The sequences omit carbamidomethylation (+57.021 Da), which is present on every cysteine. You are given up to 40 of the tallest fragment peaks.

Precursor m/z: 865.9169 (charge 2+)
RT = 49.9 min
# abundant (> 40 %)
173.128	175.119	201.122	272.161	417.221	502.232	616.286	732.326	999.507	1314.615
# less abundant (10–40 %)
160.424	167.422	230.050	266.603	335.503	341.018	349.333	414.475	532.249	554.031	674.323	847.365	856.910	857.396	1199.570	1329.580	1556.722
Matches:
- SLALDIDRDAEDQNR - firm
PTMs: none; Elemental formula: C69H115N23O29; Mass error: -2.2 ppm; Share of listed intensity explained: 82%; Bonds covered: 9 of 14; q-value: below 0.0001; Protein: BET1-like protein (BET1L, Q9NYM9); Taxon: Homo sapiens; Neutral mass: 1729.819 Da
What each peak is: 616.286 -> y10^2+ | 417.221 -> y3 | 1314.615 -> b12 | 502.232 -> y8^2+ | 175.119 -> y1 | 999.507 -> b9 | 173.128 -> a2 | 272.161 -> b3 | 201.122 -> b2 | 732.326 -> y6 | 532.249 -> y4 | 857.396 -> p-17^2+ | 1329.580 -> y11-17 | 856.910 -> p-18^2+ | 1199.570 -> b11 | 1556.722 -> b14 | 847.365 -> y7

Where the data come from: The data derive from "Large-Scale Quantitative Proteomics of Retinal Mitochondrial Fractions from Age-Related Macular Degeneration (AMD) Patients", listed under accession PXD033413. Sample source (organism): Homo sapiens. Experimental condition: material: retinal pigment epithelium, organelle-enriched fraction; clinical group: early AMD (Minnesota Grading System stage 2). Digested with trypsin. Run on Orbitrap Fusion Lumos.